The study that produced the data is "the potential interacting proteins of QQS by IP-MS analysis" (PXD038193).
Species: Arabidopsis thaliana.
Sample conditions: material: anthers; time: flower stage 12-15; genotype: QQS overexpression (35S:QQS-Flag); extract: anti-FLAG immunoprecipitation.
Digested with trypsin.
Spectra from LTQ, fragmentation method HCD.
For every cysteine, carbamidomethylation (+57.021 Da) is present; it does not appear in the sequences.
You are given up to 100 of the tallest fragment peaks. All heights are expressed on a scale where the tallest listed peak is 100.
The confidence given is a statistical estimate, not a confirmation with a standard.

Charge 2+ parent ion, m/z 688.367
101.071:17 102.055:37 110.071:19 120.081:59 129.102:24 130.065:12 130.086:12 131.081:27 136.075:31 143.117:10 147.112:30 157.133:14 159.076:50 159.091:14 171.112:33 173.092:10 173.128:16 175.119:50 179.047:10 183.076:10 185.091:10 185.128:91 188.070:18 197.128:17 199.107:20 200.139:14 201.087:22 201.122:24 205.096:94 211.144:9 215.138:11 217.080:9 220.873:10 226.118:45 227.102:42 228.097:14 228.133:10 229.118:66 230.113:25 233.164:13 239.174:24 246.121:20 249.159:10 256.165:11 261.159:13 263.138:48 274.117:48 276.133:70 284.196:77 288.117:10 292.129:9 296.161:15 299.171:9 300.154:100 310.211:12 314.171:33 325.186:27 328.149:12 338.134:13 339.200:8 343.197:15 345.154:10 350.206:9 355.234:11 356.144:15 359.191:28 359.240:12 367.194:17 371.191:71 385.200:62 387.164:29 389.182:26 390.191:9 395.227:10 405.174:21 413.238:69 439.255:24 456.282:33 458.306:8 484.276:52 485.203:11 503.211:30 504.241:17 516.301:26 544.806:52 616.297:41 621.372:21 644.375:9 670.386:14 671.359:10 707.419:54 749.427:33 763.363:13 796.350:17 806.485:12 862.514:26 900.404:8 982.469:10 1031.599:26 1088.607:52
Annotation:
175.119  y1 +R
359.240  y3 +AL
458.306  y4 +V
621.372  y5 +Y
749.427  y6 +Q
862.514  y7 +I
1088.607  y9 +PE
544.806  y9++
159.076  b2 +SA
288.117  b3 +E
900.404  b8-H2O
131.081  a2
101.071  imm Q
102.055  imm E
136.075  imm Y
Putative IDs: {"SAEPEIQYVALR": "fairly high, 90%"}
Intensity explained: 17%; Cleavages seen: 8 of 11; Neutral mass: 1374.719 Da